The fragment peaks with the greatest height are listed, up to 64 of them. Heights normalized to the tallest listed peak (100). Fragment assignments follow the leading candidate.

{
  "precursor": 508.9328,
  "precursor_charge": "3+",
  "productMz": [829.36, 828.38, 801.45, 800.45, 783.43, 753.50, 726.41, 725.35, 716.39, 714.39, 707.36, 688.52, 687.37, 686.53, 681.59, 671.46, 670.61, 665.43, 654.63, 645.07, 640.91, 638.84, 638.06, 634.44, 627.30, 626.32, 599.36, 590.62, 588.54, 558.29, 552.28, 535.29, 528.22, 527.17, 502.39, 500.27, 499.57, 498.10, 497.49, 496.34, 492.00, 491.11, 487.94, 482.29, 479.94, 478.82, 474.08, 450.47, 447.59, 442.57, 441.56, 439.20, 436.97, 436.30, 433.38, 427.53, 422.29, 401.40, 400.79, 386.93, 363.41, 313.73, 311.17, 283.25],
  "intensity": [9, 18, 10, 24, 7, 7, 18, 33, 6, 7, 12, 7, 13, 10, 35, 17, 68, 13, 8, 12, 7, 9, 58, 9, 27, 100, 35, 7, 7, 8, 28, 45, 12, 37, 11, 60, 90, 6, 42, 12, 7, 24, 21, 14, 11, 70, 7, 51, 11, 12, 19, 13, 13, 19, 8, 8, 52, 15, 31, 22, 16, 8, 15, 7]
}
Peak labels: y_5 2+ (313.73), y_6 2+ (363.41), b_7 2+ (400.79), b_8 2+ (450.47), b_9 2+ (499.57), y_4 (527.17), y_4 13C (528.22), y_5 (626.32), y_5 13C (627.30), y_11 2+ (638.06), y_12 2+ (681.59), b_6 (687.37), b_6 13C (688.52), y_6 (725.35), y_6 13C (726.41), b_7-NH3 (783.43), b_7 (800.45), b_7 13C (801.45)
Top hit: YSKPPNIVVYC[Carbamidomethyl]GK - 99%
Elemental formula: C70H109N17O19S
Bonds covered: 6 of 12
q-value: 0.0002
Neutral mass: 1523.777 Da

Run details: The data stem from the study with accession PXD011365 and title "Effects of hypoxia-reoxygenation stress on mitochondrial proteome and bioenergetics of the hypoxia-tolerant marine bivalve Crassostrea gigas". Sampled organism(s): Magallana gigas. Recorded for this sample: material: gill mitochondria; extract: phosphoprotein-enriched mitochondrial proteins. Enzyme used for proteolysis: trypsin. Expect fragment mass errors of up to 0.5 m/z.